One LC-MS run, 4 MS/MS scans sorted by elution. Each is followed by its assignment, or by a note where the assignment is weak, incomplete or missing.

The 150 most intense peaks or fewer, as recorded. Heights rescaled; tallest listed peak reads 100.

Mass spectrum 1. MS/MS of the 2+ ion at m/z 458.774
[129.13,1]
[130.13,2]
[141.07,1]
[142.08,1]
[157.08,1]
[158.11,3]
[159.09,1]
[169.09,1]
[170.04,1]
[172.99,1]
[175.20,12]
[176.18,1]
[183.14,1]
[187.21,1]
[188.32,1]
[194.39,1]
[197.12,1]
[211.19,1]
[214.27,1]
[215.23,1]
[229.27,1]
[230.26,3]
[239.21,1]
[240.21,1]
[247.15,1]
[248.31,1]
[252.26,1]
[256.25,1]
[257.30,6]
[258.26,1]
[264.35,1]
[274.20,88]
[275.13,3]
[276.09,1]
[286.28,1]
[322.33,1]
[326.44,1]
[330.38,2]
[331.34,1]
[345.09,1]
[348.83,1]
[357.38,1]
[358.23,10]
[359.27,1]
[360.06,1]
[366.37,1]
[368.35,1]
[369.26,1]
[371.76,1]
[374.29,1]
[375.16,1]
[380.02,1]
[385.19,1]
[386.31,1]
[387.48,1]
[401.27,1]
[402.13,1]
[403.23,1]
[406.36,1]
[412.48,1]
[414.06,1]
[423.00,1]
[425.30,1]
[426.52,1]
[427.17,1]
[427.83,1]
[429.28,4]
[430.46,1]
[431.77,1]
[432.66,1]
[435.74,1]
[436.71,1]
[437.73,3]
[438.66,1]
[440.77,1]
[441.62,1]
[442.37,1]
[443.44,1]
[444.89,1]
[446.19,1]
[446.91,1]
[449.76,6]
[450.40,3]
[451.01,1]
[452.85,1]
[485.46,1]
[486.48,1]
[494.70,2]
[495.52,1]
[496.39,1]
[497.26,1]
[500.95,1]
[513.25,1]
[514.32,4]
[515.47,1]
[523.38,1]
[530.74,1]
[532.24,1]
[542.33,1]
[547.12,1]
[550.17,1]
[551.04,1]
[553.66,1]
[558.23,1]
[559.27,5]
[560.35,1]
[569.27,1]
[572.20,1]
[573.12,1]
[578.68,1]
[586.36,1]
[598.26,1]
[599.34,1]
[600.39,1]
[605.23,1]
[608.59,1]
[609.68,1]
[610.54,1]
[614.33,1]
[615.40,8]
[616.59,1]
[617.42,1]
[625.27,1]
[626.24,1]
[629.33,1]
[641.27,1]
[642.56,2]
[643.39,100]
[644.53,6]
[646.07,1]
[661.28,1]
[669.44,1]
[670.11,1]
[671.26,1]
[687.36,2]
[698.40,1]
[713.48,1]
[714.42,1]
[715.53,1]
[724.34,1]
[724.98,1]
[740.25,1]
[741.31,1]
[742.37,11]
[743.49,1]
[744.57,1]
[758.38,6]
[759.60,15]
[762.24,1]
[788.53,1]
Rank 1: no reliable match

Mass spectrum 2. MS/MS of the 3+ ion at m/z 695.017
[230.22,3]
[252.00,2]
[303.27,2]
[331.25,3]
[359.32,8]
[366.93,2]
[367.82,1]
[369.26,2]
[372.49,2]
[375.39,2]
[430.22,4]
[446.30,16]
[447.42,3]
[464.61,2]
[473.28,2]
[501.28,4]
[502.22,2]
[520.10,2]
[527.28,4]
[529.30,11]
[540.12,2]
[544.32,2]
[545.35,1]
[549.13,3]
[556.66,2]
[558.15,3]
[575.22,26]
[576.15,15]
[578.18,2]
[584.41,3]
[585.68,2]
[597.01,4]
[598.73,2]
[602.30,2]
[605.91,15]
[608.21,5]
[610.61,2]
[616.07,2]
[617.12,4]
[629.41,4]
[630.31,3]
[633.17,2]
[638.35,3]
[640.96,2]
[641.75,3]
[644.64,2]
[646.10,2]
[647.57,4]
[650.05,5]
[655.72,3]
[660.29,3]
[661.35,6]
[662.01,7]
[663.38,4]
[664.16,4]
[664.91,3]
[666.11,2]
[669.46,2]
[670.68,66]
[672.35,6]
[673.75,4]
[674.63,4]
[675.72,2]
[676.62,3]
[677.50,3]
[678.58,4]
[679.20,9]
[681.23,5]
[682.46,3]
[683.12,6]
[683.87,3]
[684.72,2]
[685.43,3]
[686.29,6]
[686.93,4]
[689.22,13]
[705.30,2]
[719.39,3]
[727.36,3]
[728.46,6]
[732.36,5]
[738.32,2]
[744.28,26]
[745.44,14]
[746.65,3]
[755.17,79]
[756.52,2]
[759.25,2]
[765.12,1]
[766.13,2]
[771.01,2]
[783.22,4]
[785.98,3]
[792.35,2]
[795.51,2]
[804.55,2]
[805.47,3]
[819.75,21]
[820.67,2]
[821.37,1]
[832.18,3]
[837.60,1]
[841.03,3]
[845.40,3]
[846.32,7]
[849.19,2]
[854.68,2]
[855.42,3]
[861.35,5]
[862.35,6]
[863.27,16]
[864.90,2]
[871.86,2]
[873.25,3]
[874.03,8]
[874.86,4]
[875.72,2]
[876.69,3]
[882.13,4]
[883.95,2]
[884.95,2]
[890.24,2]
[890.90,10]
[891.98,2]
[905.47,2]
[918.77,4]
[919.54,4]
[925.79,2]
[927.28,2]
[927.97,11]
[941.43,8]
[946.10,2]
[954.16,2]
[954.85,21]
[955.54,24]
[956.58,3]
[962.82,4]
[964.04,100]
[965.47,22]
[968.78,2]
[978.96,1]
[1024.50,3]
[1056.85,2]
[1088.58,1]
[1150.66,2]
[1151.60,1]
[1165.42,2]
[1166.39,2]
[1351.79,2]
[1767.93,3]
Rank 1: (+229.16)-EAAQDEYK(+229.16)DEAAER
Posterior probability: 98%
Peak labels: 331.25 = a1 | 359.32 = b1 | 430.22 = b2 | 446.30 = y4 | 447.42 = y4 M+1 | 501.28 = b3 | 575.22 = y5 | 605.91 = y8²⁺ | 629.41 = b4 | 670.68 = y9²⁺ | 672.35 = y6-H2O | 689.22 = precursor-H2O³⁺ | 727.36 = b5-NH3 | 744.28 = b5 | 745.44 = b5 M+1 | 755.17 = b9²⁺ | 819.75 = b10²⁺ | 863.27 = y13²⁺ | 890.90 = b12²⁺ | 954.85 = b13²⁺

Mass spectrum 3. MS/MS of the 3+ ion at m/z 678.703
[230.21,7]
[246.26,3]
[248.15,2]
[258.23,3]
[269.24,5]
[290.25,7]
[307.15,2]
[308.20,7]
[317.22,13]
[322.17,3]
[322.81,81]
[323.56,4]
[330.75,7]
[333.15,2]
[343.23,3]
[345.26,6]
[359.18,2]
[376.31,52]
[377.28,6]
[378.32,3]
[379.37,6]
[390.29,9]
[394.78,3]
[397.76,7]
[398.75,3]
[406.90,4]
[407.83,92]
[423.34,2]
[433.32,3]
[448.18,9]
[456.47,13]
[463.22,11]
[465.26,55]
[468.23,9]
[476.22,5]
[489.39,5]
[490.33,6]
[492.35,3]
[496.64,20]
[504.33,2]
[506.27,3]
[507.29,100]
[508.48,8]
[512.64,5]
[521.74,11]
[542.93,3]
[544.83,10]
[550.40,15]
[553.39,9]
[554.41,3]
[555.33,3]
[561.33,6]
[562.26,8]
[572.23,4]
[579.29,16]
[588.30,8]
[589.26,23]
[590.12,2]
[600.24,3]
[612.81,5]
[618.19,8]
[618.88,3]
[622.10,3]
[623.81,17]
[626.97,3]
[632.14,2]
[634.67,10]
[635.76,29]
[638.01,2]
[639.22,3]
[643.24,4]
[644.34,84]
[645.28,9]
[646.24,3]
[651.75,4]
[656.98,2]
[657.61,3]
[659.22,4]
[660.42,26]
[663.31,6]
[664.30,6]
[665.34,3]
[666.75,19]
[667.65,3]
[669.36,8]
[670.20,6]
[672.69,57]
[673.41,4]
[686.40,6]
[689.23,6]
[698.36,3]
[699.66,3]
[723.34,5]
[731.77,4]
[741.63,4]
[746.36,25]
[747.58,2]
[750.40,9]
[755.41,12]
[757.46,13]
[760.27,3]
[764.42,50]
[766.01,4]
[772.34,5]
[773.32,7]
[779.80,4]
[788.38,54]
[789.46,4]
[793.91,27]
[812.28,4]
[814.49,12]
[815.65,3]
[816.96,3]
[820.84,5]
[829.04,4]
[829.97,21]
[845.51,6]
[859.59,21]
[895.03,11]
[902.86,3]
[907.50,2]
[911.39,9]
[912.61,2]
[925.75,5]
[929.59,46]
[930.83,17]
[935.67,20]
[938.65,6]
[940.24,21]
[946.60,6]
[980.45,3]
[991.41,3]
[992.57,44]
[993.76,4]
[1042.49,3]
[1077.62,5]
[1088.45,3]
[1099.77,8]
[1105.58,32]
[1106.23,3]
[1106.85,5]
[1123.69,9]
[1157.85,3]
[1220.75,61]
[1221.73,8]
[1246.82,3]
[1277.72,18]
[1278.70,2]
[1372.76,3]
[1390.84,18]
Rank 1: (+229.16)-EPPSTALYSIGQIMAAR
Posterior probability: 90%
Lower-ranked matches: (+229.16)-DMLAQFGLNGIHMK(+229.16) selected as M+1 (5%)
The fragments do not clearly separate these candidates.
Peak labels for the leading candidate: 246.26 = y2 | 317.22 = y3 | 359.18 = b1 | 448.18 = y4 | 456.47 = b2 | 544.83 = b8²⁺ | 553.39 = b3 | 554.41 = b3 M+1 | 561.33 = y5 | 579.29 = b9-H2O²⁺ | 635.76 = b10-H2O²⁺ | 672.69 = precursor-H2O³⁺ | 746.36 = y7 | 793.91 = b13²⁺ | 859.59 = y8 or b14²⁺ | 895.03 = b15²⁺ | 946.60 = y9

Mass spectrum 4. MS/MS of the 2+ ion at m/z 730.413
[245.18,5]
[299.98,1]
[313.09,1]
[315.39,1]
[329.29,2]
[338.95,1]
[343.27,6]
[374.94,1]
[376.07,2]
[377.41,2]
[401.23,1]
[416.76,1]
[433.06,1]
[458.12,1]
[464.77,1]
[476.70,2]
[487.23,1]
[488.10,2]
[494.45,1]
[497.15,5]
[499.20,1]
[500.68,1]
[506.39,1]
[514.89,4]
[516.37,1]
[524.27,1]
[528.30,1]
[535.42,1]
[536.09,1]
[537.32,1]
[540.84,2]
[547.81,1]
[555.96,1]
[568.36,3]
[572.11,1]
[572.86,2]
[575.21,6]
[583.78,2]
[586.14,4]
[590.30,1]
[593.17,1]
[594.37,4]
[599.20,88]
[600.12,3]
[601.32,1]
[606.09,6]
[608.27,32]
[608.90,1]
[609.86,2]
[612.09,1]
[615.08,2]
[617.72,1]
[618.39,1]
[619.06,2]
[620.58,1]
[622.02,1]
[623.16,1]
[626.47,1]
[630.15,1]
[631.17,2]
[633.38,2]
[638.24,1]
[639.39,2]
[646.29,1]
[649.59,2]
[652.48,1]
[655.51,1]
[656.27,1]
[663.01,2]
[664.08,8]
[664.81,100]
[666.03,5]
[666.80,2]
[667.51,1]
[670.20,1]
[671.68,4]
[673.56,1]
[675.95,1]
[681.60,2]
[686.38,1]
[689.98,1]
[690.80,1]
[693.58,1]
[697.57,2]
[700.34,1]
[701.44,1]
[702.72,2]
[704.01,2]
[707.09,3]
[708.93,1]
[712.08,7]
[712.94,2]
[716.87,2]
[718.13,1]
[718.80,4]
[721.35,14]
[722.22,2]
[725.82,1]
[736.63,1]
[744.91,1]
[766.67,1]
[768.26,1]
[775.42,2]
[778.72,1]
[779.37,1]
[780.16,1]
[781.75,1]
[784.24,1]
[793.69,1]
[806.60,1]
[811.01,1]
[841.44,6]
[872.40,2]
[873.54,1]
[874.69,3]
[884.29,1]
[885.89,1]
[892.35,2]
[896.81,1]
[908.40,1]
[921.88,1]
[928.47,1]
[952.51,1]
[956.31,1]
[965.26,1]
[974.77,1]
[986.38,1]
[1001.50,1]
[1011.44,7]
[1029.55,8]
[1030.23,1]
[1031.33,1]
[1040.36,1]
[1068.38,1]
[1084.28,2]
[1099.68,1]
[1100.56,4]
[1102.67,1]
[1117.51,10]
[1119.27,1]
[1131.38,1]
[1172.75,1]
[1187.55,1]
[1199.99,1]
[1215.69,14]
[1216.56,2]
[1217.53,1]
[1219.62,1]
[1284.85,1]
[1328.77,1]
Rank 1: (+229.16)-LPQLC(+57.02)STWLI
Posterior probability: 95%
Peak labels: 245.18 = y2 | 343.27 = b1 | 568.36 = b3 | 721.35 = precursor-H2O²⁺ | 841.44 = b5 | 892.35 = y7 | 1029.55 = b7 | 1100.56 = y9-NH3 | 1117.51 = y9 | 1215.69 = b8 | 1216.56 = b8 M+1

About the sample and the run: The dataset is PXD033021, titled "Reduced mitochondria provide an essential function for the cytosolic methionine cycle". Species sampled: Paratrimastix pyriformis. Recorded for this sample: material: cells; tmt channels: differential centrifugation subcellular fractions (LOPIT). The protease here was trypsin. Acquisition details: instrument Orbitrap Fusion, fragmentation CID. Fragment m/z values are accurate only to about 0.5.